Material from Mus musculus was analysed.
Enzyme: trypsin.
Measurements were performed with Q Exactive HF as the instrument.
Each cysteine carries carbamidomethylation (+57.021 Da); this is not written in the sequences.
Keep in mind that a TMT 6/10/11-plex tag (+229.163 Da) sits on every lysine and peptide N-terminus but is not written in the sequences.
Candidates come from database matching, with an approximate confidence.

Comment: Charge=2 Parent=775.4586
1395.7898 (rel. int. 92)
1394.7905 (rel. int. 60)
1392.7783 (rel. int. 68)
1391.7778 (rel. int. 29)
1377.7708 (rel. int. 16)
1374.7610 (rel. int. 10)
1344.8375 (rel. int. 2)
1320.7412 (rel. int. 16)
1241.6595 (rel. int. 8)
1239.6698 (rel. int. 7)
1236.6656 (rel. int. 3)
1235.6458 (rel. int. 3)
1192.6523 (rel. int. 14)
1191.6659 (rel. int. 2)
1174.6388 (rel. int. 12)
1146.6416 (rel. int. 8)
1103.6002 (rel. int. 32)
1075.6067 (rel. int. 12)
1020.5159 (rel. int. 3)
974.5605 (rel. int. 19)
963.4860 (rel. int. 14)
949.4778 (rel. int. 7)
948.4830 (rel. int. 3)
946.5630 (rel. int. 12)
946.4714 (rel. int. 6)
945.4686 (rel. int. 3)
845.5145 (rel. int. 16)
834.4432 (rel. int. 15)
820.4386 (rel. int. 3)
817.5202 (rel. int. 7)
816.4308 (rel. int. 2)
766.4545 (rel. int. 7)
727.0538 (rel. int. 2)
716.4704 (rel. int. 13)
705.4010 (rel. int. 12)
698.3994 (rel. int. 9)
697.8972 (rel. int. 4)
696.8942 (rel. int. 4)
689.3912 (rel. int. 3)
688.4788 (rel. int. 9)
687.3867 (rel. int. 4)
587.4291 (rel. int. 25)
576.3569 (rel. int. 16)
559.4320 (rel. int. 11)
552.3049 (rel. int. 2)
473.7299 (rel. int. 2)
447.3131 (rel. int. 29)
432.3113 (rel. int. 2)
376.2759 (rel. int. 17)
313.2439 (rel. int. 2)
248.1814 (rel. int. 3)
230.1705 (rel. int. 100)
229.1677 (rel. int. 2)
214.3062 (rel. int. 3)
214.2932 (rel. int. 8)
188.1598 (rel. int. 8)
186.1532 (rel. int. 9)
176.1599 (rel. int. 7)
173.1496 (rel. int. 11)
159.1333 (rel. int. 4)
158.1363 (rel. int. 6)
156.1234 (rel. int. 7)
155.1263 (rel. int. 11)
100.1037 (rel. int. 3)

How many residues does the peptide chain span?
7 residues long.

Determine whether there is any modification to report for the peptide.
No, nothing to report.

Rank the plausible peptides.
KEEEEAK (confidence 0.99)

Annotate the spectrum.
| m/z | ion |
|---|---|
| 230.1705 | intact tag |
| 376.2759 | y1 |
| 447.3131 | y2 |
| 473.7299 | y6-NH3++ |
| 552.3049 | b5++ |
| 559.4320 | a1 |
| 576.3569 | y3 |
| 587.4291 | b1 |
| 687.3867 | y4-H2O |
| 688.4788 | a2 |
| 705.4010 | y4 |
| 716.4704 | b2 |
| 766.4545 | prec-H2O++ |
| 816.4308 | y5-H2O |
| 817.5202 | a3 |
| 834.4432 | y5 |
| 845.5145 | b3 |
| 945.4686 | y6-H2O |
| 946.5630 | a4 |
| 963.4860 | y6 |
| 974.5605 | b4 |
| 1075.6067 | a5 |
| 1103.6002 | b5 |
| 1146.6416 | a6 |
| 1174.6388 | b6 |

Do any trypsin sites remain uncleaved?
1 found, after K1.